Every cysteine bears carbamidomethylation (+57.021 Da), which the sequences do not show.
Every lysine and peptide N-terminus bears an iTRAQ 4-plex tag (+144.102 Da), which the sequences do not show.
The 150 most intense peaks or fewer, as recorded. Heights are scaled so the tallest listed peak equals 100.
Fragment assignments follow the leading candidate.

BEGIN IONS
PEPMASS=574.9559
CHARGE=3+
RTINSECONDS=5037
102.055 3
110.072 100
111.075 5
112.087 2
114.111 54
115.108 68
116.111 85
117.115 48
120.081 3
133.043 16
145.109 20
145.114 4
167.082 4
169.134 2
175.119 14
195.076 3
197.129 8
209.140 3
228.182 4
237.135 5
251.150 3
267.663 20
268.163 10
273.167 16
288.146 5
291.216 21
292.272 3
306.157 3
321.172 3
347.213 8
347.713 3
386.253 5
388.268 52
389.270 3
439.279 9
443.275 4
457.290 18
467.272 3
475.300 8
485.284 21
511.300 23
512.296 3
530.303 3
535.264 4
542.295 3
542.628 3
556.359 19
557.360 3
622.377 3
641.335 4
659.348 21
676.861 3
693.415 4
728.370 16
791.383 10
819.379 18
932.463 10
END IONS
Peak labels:
m/z 291.216: y1
m/z 388.268: y2
m/z 791.383: y5
m/z 273.167: b1
m/z 386.253: b2
m/z 443.275: b3
m/z 530.303: b4
m/z 659.348: b5
m/z 819.379: b6
m/z 932.463: b7
m/z 535.264: b8^2
m/z 457.290: y3-H3PO4
m/z 556.359: y4-H3PO4
m/z 693.415: y5-H3PO4
m/z 347.213: y5-H3PO4^2
m/z 676.861: y11-H3PO4^2
m/z 512.296: b4-H2O
m/z 641.335: b5-H2O
m/z 542.295: parent-H3PO4^3
m/z 209.140: internal HV-CO
m/z 237.135: internal HV
m/z 251.150: internal LH
m/z 102.055: imm E
m/z 110.072: imm H
m/z 133.043: imm C(cam)
m/z 145.109: tag ion
m/z 114.111: tag reporter
m/z 115.108: tag reporter
m/z 116.111: tag reporter
m/z 117.115: tag reporter
m/z 111.075: imm H M+1
m/z 347.713: y5-H3PO4^2 M+1
m/z 389.270: y2 M+1
m/z 542.628: parent-H3PO4^3 M+1
m/z 557.360: y4-H3PO4 M+1
Ranking:
1. QLGSECLHVS(+79.97)PK - very high, 99%
Modified residues: phosphorylation on S10
Elemental formula: C65[13C]6H120N19[15N]2O24PS
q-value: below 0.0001
Neutral mass: 1721.846 Da
Stretches of unproven order: V9-S10

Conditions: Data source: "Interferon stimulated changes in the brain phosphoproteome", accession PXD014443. Organism of origin: Mus musculus. The sample: material: primary astrocytes; extract: singly phosphorylated peptides; fraction: 2. Digested with trypsin. For these measurements the instrument was Q Exactive.